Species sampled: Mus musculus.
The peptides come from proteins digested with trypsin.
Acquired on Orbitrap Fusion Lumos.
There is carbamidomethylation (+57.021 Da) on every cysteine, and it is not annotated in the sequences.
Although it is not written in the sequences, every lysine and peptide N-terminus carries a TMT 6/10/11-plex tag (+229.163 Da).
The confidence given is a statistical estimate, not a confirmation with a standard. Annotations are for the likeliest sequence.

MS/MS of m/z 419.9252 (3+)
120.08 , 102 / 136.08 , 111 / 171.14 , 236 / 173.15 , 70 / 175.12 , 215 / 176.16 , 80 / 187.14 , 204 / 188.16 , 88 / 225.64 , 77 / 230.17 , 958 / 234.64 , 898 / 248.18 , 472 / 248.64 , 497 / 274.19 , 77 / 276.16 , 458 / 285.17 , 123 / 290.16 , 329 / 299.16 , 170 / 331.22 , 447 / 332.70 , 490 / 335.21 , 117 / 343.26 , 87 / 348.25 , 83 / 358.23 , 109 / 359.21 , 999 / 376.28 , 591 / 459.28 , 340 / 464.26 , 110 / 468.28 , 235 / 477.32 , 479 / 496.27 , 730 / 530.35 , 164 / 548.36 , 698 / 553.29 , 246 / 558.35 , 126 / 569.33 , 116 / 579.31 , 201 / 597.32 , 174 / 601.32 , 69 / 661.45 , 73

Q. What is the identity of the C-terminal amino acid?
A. Lysine, i.e. K.

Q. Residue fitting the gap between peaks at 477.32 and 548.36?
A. The two peaks differ by 71.04; this matches alanine (A), residue mass 71.04.

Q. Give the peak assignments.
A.
376.28: y1
477.32: y2
548.36: y3
661.45: y4
359.21: b1
496.27: b2
248.64: b2^2
597.32: b3
299.16: b3^2
530.35: y3-H2O
579.31: b3-H2O
290.16: b3-H2O^2
331.22: a1
468.28: a2
569.33: a3
230.17: cleaved tag

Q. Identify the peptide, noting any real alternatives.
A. EHTIATK
Confidence: 99%

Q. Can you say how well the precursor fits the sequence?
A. Referenced to the computed m/z of 419.9238, the error is +3.4 ppm.

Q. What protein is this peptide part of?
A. Brefeldin A-inhibited guanine nucleotide-exchange protein 2 (Arfgef2, A2A5R2), residues 841 to 847.

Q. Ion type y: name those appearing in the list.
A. y1, y2, y3 and y4.